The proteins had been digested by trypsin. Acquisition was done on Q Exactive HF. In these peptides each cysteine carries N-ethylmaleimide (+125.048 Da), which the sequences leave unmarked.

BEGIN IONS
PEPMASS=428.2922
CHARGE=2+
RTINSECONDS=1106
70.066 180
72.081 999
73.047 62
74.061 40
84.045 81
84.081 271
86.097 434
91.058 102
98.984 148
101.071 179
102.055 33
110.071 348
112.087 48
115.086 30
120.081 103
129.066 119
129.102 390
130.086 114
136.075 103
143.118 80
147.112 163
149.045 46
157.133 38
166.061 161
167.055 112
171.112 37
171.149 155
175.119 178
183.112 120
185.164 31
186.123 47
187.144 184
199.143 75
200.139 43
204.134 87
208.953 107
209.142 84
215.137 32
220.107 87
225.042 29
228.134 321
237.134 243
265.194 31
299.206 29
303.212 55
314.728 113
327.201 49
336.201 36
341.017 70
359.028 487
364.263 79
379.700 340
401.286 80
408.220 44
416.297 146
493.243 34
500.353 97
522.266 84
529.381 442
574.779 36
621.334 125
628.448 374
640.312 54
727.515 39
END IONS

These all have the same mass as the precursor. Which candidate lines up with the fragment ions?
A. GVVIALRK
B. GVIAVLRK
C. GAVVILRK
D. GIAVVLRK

Option C, GAVVILRK.

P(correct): 99%
Matched peaks:
72.08: V immonium
84.08: K-NH3 immonium
86.10: L/I immonium
101.07: a2
112.09: R-NH3 immonium
129.07: b2
129.10: y1-H2O
130.09: y1-NH3
143.12: AV-CO internal
147.11: y1
171.11: AV internal
171.15: VV-CO internal
199.14: VV internal
200.14: a3
228.13: b3
265.19: y4^2
299.21: a4
303.21: y2
314.73: y5^2
327.20: b4
364.26: y6^2
416.30: y3
529.38: y4
628.45: y5
727.52: y6